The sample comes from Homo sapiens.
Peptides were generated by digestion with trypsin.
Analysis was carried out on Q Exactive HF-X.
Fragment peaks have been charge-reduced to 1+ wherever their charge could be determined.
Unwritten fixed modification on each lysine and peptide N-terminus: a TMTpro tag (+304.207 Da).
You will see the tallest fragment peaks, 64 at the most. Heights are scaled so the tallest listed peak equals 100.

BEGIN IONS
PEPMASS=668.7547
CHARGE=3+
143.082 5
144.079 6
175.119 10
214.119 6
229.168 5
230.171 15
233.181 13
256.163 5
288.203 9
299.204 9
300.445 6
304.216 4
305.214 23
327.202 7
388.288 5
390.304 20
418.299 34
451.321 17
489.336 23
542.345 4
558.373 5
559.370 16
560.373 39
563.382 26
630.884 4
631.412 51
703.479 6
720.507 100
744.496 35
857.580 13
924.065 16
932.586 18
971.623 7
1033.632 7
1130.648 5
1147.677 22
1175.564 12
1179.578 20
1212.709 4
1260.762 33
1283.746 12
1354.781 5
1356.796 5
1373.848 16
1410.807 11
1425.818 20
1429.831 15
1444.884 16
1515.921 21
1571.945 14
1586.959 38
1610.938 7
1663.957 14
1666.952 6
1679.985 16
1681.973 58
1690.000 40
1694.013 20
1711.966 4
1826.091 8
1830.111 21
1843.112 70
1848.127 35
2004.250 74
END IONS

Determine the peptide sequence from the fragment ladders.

With a charge of 3+, the precursor at m/z 668.7547 amounts to 2003.242 Da as a neutral molecule.

y-ion ladder, read starting at the C-terminus, from H2O plus a proton (19.018):
y1 451.321: +432.303 = K(+304.21)
y3 720.507: +269.186 = tentatively L/I + R, order unknown
y5 932.586: +212.079 = tentatively D + P, order unknown
y6 1033.632: +101.046 = T
y7 1147.677: +114.045 = N
y8 1260.762: +113.085 = L/I
y9 1373.848: +113.086 = L/I
y10 1444.884: +71.036 = A
y11 1515.921: +71.037 = A
y12 1586.959: +71.038 = A
Going from the last y ion to the whole peptide (MH+): 417.29 = L/I with the terminal +304.21

b series read N-terminus first; origin at a proton (1.007):
b1 418.299: +417.292 = L/I with the terminal +304.21
b2 489.336: +71.037 = A
b3 560.373: +71.037 = A
b4 631.412: +71.039 = A
b5 744.496: +113.084 = L/I
b6 857.580: +113.084 = L/I
b7 971.623: +114.043 = N

So far the sequence reads LAAALLNT[gap 212.079][gap 269.186]K, with masses in place of the unread parts. L is written for L/I.

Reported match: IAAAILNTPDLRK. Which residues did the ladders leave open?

PD weighs 212.080, for the gap of 212.079.
LR weighs 269.185, for the gap of 269.186.
The whole peptide comes to 2003.239 Da, against 2003.242 measured.

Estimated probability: 99%
Ion assignments:
720.507: y3
2004.250: precursor
631.412: b4
560.373: b3
1586.959: y12
744.496: b5
418.299: b1
1260.762: y8
305.214: intact tag
489.336: b2
1147.677: y7
1515.921: y11
390.304: a1
932.586: y5
451.321: y1
1373.848: y9
1444.884: y10
857.580: b6
1033.632: y6
327.202: AAAI internal
971.623: b7
703.479: y3-NH3
214.119: AAA internal
143.082: AA internal
1130.648: y7-NH3
630.884: y8^2
304.216: y2^2